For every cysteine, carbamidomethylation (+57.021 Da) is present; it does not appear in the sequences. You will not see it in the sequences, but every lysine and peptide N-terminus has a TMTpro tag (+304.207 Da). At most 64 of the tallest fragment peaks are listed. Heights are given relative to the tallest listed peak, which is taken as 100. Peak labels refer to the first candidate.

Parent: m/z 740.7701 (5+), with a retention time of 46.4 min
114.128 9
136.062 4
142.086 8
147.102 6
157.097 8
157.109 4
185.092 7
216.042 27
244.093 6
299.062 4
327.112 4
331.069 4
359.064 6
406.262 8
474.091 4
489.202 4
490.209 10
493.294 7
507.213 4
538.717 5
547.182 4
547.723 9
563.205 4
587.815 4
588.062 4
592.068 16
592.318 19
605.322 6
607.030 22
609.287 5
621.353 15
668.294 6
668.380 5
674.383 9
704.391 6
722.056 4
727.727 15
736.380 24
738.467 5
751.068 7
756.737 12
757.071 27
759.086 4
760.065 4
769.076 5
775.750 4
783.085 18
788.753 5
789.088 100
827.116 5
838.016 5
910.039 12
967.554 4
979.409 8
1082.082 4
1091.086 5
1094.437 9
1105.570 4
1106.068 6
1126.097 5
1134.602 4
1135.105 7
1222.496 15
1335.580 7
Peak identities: 738.467 (y10^2); 838.016 (y12^2 +QA); 910.039 (y14^2 +GS); 607.030 (y14^3); 967.554 (y15^2 +D); 674.383 (y16^3 +S); 1091.086 (y17^2 +C); 727.727 (y17^3); 1134.602 (y18^2 +S); 756.737 (y18^3); 789.088 (y19^3 +P); 406.262 (b1 +T); 493.294 (b2 +S); 621.353 (b3 +Q); 736.380 (b4 +D); 979.409 (b5 +Y[Phospho]); 1094.437 (b6 +D); 1222.496 (b7 +Q); 1335.580 (b8 +L); 157.109 (y1-18); 1082.082 (y17-18^2); 1126.097 (y18-17^2); 157.097 (PS-28 internal); 185.092 (PS internal); 244.093 (QD internal); 331.069 (DY[Phospho]-28 internal); 359.064 (DY[Phospho] internal); 474.091 (DY[Phospho]D internal); 547.182 (PSCSD internal); 216.042 (Y(ph) immonium); 757.071 (y18^3 iso1); 1135.105 (y18^2 iso1)
Peptide call: TSQDY[Phospho]DQLPSCSDGSQAPARPPKPRPR - 0.99
Modifications: phosphorylation on Y5
Theoretical neutral mass: 3698.8122 Da
Matched intensity: 66%
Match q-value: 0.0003
From protein: E3 ubiquitin-protein ligase CBL-B (CBLB, Q13191)
Location: 885-911
Species: Homo sapiens
Measured neutral mass: 3698.814 Da
Order taken from the database: G14-S15, Q16-A17, P18-R27

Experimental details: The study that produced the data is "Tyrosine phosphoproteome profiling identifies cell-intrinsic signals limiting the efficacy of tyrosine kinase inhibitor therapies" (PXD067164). The sample comes from Homo sapiens. Experimental condition: material: cultured cancer cells; medium: RPMI-1640 with 10% FBS; extract: phosphotyrosine peptide immunoprecipitation then Fe-NTA enrichment. The digestion used trypsin. Instrument and fragmentation method: Orbitrap Exploris 480, HCD.